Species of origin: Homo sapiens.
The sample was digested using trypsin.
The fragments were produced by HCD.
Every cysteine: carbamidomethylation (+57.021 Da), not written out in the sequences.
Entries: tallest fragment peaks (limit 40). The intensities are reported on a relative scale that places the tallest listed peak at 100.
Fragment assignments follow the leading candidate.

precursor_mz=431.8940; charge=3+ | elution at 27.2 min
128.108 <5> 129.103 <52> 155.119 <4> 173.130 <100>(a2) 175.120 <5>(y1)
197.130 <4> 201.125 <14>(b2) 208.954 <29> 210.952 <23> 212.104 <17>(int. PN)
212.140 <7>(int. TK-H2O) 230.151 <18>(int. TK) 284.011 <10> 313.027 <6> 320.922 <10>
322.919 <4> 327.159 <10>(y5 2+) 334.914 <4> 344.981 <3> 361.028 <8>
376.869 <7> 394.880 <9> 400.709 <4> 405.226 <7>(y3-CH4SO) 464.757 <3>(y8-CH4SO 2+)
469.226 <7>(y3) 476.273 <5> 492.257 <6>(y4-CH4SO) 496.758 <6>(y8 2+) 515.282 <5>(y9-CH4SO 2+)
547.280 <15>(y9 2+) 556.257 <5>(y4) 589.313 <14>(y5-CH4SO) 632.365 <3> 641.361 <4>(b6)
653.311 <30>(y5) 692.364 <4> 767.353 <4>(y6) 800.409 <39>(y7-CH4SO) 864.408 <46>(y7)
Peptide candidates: {"TVTKPNPSFM(+15.99)R": "near certain, 99%"}
Mods: oxidation on M10
Theoretical neutral mass: 1292.6547 Da
Precursor error: +4.2 ppm
Matched intensity: 65%
Bond coverage: 8 of 10
Source protein: Protein phosphatase Slingshot homolog 2 (SSH2, Q76I76)
Position in protein: 427-437
Taxon: Homo sapiens
Residues the ladder does not order: T1-V2, F9-M10